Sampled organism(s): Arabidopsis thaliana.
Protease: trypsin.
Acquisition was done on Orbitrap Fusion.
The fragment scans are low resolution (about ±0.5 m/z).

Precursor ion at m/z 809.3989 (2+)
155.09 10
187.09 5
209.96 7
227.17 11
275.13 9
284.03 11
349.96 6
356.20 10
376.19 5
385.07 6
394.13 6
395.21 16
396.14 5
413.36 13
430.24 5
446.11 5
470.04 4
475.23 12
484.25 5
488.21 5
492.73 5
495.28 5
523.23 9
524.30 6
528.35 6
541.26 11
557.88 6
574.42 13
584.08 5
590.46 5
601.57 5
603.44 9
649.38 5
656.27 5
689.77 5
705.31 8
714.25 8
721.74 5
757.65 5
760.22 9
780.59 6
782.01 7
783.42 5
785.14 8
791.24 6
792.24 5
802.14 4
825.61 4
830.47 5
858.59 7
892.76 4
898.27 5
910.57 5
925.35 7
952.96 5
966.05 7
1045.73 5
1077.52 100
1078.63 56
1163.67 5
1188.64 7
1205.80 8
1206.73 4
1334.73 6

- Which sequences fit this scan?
  GPEEQPGYWVVTGAK
Certainty: very high

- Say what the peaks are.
  b2 (155.09), y3 (275.13), b3 (284.03), y4 (376.19), a4 (385.07), b4-H2O (395.21), b4-H2O iso1 (396.14), b4 (413.36), y5 (475.23), b5-H2O (523.23), b5 (541.26), y6 (574.42), y11^2 (603.44), y7 (760.22), a8 (830.47), y10 (1077.52), y10 iso1 (1078.63), y11-NH3 (1188.64), y11 (1205.80), y11 iso1 (1206.73), y12 (1334.73)